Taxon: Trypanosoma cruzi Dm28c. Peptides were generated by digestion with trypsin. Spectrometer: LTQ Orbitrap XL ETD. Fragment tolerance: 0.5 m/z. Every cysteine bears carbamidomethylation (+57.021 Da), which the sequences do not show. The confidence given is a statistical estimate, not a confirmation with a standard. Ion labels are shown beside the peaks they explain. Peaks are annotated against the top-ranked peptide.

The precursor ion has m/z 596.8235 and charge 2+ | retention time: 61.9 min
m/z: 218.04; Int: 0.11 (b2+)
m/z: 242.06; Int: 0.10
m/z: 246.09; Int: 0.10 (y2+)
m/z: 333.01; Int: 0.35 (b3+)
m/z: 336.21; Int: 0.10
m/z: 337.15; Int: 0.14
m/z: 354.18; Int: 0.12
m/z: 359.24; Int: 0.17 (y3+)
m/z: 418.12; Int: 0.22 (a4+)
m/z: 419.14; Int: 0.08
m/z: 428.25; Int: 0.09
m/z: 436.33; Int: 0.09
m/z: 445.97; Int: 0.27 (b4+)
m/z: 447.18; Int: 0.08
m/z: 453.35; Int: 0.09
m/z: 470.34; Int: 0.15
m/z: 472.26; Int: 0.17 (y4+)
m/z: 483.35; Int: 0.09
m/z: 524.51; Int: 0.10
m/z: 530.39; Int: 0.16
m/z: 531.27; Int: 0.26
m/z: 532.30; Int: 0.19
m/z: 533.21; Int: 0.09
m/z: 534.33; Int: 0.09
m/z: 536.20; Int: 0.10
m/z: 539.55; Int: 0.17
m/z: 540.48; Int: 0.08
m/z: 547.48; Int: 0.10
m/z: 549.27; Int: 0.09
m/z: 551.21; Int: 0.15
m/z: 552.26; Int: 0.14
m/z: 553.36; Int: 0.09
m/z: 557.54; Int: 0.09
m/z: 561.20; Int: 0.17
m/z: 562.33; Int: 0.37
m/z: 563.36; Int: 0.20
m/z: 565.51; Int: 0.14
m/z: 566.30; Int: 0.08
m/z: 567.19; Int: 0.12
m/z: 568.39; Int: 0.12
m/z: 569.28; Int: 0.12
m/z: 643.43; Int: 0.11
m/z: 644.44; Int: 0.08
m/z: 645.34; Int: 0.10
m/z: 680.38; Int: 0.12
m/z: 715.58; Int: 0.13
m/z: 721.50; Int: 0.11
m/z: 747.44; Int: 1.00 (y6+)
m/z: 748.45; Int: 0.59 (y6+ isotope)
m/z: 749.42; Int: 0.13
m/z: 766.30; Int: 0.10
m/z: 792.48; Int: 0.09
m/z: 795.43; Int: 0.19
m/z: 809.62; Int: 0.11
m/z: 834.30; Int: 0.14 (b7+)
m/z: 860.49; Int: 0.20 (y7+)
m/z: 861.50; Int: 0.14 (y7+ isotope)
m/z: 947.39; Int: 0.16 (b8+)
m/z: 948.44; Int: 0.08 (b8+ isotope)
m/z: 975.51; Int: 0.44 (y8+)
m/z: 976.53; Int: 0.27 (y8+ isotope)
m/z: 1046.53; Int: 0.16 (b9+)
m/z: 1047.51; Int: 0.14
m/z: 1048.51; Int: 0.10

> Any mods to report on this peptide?
Modifications to report: none.

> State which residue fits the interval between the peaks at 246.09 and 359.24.
The gap equals 113.15 and corresponds to leucine or isoleucine (L/I), which has a residue mass of 113.08.

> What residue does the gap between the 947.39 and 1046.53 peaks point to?
Observed difference: 99.14. Matching residue: valine (V). Residue mass: 99.07.

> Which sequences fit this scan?
GCDIFQIIVK
Match probability: 99%